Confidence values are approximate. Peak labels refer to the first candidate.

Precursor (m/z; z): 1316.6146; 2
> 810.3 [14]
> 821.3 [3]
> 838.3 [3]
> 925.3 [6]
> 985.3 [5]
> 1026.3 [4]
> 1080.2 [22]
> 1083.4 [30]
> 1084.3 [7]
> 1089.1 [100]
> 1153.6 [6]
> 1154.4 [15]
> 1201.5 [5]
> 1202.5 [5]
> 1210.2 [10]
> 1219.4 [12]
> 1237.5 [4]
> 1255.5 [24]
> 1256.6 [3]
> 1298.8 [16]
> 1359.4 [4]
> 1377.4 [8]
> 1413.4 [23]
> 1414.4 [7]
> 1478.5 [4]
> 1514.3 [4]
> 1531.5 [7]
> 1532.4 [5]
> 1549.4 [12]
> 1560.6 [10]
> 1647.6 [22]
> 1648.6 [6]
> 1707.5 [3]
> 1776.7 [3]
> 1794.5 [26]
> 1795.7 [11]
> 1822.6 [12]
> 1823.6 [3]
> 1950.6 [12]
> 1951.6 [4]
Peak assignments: 810.3 is y7, 821.3 is b8-NH3, 838.3 is b8, 925.3 is y8, 985.3 is b9, 1026.3 is y9, 1083.4 is y10, 1084.3 is y10 13C, 1089.1 is y21++, 1153.6 is y22++, 1154.4 is y11, 1201.5 is b11-H2O, 1210.2 is y23++, 1219.4 is b11, 1237.5 is y12-H2O, 1255.5 is y12, 1256.6 is y12 13C, 1359.4 is b13-H2O, 1377.4 is b13, 1413.4 is y14, 1414.4 is y14 13C, 1478.5 is b14, 1531.5 is b15-H2O, 1549.4 is b15, 1560.6 is y15, 1647.6 is y16, 1648.6 is y16 13C, 1707.5 is b17, 1776.7 is y17-H2O, 1794.5 is y17, 1795.7 is y17 13C, 1822.6 is b18, 1823.6 is b18 13C, 1950.6 is y19, 1951.6 is y19 13C
Possible identities:
1. VNLEPEGVFSFSATAGTDGNLYESK (very high, 99%)
Error: -7.4 ppm
Bond coverage: 14 of 24
Source protein: Uncharacterized protein Os08g0359500 (Os08g0359500, Q6YYB0)
Residues: 30-54
Species: Oryza sativa
Stretches of unproven order: V1-N2, P5-E6, G7-V8, S12-A13, G19-K25

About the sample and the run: The sample originates from Oryza sativa. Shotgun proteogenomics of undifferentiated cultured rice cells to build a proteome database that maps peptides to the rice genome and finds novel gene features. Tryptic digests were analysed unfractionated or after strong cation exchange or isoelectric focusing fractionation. Sample details: material: undifferentiated cultured cells; extract: tryptic digest; fraction: IEF fraction 1. Cleavage enzyme: trypsin. Which instrument? LTQ Orbitrap. Expect fragment mass errors of up to 0.5 m/z.